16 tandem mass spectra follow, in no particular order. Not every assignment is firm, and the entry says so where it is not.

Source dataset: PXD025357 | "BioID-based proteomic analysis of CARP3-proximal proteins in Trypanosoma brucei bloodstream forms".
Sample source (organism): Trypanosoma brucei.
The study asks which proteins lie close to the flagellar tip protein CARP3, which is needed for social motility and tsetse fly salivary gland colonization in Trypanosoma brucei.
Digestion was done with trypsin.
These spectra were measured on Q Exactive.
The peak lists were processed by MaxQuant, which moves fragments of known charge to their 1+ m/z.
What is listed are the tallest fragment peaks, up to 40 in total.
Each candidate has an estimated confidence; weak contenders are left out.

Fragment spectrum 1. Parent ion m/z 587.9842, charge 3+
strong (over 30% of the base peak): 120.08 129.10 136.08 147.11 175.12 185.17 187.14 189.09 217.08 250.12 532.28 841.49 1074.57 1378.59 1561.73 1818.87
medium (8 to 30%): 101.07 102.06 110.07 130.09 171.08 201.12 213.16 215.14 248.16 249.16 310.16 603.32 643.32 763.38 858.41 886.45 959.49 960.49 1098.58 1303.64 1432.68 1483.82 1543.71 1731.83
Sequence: unknown

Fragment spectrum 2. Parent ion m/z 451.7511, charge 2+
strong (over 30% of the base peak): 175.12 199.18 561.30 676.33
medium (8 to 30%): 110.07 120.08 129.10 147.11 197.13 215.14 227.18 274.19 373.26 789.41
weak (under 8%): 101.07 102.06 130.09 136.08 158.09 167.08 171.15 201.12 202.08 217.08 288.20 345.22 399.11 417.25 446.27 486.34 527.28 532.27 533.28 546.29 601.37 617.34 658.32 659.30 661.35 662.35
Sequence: LLDSEVAR - probable
Matched peaks:
y1 175.12
y3 345.22
y5 561.30
y6 676.33
y7 789.41
b2 227.18
y1-17 158.09
y6-18 658.32
y6-17 659.30
a2 199.18
int(SE) 217.08
Imm-E 102.06

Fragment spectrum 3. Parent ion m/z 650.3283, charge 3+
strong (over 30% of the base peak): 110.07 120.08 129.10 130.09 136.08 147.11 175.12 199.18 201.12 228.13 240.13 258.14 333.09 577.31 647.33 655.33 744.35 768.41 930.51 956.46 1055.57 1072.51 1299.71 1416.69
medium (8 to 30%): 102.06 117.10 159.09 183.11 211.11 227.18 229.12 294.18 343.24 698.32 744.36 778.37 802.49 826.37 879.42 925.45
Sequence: no confident match

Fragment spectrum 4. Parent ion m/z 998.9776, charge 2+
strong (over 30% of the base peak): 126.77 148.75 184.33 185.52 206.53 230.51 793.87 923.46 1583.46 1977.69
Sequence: unassigned

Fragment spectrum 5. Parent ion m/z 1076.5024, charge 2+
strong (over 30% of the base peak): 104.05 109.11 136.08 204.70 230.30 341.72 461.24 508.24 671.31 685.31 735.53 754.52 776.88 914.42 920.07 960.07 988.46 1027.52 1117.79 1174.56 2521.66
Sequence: SPLYTRRNDPNSPDFC(cam)GR - unlikely
Matched peaks:
b4 461.24
Imm-Y 136.08

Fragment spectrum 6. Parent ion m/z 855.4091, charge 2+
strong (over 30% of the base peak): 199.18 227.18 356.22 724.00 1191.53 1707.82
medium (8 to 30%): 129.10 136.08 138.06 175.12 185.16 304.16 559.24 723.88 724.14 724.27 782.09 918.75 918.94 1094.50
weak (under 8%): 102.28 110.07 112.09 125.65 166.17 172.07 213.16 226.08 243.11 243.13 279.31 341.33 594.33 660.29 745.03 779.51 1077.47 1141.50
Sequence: IIEYPSSC(cam)EVVEER - likely
Matched peaks:
y1 175.12
y2 304.16
y9 1094.50
y10 1191.53
b2 227.18
b3 356.22
y9-17 1077.47
a2 199.18
int(IE) 243.13
Imm-R-17 112.09
Imm-Y 136.08

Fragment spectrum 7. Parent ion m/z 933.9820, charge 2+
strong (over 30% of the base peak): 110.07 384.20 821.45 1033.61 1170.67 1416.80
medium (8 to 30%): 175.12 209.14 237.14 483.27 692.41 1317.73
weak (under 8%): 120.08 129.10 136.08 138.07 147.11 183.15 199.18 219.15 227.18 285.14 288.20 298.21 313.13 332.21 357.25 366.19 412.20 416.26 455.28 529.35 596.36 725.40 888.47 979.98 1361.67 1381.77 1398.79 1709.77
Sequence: no reliable match

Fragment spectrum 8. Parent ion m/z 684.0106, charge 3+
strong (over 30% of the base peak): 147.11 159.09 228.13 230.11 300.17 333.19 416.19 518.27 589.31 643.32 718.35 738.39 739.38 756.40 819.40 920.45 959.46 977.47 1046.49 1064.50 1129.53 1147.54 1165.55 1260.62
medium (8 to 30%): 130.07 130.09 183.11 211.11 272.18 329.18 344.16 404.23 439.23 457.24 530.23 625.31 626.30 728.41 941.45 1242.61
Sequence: unidentified

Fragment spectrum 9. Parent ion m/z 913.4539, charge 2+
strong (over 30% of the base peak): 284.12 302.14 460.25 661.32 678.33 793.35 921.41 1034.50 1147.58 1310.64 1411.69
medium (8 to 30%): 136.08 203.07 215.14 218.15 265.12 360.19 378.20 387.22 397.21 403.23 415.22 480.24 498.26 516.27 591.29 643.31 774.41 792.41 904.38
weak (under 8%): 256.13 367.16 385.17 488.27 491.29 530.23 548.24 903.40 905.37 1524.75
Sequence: unassigned

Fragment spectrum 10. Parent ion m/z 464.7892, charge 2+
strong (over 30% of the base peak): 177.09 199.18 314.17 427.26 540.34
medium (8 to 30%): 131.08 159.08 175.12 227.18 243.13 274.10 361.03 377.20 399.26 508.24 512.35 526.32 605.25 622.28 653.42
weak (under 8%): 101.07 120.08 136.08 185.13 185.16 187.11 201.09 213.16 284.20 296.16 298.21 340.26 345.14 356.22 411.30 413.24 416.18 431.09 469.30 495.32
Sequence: IILEALVSA - probable
Matched peaks:
y2 177.09
b2 227.18
b3 340.26
b4 469.30
b5 540.34
b6 653.42
y2-18 159.08
a2 199.18
a5 512.35
int(AL) 185.13
int(LV-28) 185.16
int(VS) 187.11
int(EA) 201.09
int(LV) 213.16
int(LE) 243.13
int(ALV) 284.20
int(LEA-18) 296.16
int(LEA) 314.17
int(ILE) 356.22
int(EALV) 413.24
int(ILEA) 427.26

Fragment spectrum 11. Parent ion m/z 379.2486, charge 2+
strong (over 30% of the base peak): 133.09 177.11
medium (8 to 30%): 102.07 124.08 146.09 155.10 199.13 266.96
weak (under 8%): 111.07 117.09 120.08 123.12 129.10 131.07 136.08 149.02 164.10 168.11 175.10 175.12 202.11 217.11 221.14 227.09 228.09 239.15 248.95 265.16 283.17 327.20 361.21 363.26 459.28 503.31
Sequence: no reliable match

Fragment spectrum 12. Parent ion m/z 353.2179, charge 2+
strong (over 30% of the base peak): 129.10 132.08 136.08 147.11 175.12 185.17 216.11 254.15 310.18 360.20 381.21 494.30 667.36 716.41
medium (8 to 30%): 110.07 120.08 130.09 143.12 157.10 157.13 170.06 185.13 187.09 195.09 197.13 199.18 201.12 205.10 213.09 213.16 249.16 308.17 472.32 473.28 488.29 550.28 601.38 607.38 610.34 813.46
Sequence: no peptide assigned

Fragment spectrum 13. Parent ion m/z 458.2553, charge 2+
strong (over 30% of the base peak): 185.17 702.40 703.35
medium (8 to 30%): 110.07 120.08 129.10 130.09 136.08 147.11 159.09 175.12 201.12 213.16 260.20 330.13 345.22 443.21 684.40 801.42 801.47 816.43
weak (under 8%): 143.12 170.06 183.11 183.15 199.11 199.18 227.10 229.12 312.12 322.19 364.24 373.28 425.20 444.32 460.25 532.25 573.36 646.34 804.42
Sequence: VIGWDVAR - probable
Matched peaks:
y1 175.12
y3 345.22
y4 460.25
y6 703.35
y7 816.43
b2 213.16
a2 185.17
Imm-W 159.09

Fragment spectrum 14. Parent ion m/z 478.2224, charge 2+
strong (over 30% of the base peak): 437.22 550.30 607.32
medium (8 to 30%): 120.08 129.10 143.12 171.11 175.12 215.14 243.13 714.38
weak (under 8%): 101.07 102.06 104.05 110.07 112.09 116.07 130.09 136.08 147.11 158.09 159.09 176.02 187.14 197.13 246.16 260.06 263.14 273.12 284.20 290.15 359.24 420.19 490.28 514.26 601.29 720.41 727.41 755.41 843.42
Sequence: no confident match

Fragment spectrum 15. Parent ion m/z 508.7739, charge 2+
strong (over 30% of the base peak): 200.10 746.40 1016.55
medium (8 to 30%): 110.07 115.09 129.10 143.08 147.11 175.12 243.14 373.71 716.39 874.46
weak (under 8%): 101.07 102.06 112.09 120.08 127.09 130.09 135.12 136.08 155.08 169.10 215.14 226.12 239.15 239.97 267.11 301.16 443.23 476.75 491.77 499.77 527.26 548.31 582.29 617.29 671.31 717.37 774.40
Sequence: AAGAPTNTSVK - likely
Matched peaks:
y1 147.11
y5 548.31
y7 746.40
y7(2+) 373.71
y9 874.46
b2 143.08
b3 200.10
y1-18 129.10
y1-17 130.09
a2 115.09
int(GAP) 226.12

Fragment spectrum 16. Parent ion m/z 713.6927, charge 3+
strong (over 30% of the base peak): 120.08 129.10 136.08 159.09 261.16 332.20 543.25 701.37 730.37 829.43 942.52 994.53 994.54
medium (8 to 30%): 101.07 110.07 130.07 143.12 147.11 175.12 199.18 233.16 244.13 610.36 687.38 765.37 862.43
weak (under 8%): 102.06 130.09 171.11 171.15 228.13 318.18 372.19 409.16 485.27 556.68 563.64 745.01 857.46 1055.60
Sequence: unassigned